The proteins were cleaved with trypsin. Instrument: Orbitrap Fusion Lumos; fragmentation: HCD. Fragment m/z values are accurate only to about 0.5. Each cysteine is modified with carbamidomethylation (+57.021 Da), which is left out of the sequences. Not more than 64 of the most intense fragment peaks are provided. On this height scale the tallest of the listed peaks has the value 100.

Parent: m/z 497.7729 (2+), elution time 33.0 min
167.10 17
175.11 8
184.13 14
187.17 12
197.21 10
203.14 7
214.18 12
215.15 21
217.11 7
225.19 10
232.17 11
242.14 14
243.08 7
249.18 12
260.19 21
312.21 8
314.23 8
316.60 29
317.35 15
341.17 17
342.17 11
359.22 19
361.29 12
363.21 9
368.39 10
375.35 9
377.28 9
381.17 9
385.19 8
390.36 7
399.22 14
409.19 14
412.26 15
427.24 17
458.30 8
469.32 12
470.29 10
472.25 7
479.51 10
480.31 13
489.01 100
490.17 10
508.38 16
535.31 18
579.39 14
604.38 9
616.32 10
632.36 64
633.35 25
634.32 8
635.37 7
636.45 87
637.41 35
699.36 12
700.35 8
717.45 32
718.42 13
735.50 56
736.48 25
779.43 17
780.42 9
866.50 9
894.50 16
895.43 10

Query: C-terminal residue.
Lysine (K)

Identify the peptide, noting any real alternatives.
QMVGAFTIK
Confidence: 99%

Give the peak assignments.
y3 at 361.29; y4 at 508.38; y5 at 579.39; y6 at 636.45; y7 at 735.50; y7^2 at 368.39; y8 at 866.50; b3 at 359.22; b6 at 634.32; b2-H2O at 242.14; b3-H2O at 341.17; b4-NH3 at 399.22; b5-H2O at 469.32; b6-H2O at 616.32; a2 at 232.17; b2 or y2 at 260.19; b7-H2O or y7-H2O at 717.45; parent-H2O^2 at 489.01; y6 isotope at 637.41; y7 isotope at 736.48

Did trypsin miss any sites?
Zero missed sites.

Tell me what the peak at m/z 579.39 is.
The annotation at m/z 579.39 is y5, which stands for the last 5 residues (AFTIK), charge 1+.

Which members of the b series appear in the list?
b3 and b6.